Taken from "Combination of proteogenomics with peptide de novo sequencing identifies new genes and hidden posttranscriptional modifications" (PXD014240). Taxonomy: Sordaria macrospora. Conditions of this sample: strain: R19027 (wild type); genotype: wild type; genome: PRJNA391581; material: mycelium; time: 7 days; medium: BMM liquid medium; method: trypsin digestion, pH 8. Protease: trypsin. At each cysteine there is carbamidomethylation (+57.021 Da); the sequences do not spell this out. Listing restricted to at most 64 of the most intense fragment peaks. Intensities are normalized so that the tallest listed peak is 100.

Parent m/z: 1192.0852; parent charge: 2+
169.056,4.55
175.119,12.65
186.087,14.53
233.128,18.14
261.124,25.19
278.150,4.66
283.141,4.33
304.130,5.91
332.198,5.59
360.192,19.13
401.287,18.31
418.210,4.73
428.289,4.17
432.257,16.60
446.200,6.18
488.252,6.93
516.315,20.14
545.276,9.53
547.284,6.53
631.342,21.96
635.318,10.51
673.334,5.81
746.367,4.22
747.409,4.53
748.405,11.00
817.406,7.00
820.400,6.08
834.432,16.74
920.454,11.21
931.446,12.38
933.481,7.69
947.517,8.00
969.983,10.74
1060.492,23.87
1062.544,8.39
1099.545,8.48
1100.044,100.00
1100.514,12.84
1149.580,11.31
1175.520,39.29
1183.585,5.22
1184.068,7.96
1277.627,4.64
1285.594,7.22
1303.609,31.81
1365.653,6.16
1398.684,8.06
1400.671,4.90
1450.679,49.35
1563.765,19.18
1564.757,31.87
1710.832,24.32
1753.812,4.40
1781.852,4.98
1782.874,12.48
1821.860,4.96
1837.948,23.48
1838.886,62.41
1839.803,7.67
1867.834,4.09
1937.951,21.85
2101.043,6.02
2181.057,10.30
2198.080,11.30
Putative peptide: GQPYVGAFLFKDENADDDIIR
Certainty: firm, 99%
Calculated monoisotopic mass: 2382.1492 Da
Error: +2.8 ppm
Bonds covered: 18 of 20
Organism: Sordaria macrospora
Order not shown by the fragments: G1-Q2
Ions assigned: 1838.886 = y16, 1450.679 = y12, 1175.520 = y10, 1564.757 = y13 isotope, 1303.609 = y11, 261.124 = internal PY, 1710.832 = y14, 1060.492 = y9, 631.342 = y5, 1937.951 = y17, 516.315 = y4, 1563.765 = y13, 360.192 = internal PYV, 401.287 = y3, 233.128 = internal PY-CO, 186.087 = b2, 175.119 = y1, 931.446 = y8, 2198.080 = y19, 635.318 = internal PYVGAF, 2181.057 = y19-NH3, 545.276 = b5, 1099.545 = y19^2, 1062.544 = b10-H2O, 933.481 = b9, 1285.594 = y11-H2O, 817.406 = y7, 488.252 = internal QPYV, 446.200 = b4, 820.400 = b8, 2101.043 = y18, 673.334 = b7, 332.198 = internal AFL, 1183.585 = p-NH3^2, 1781.852 = y15, 1821.860 = y16-NH3, 418.210 = a4, 283.141 = b3, 746.367 = y6, 1867.834 = b17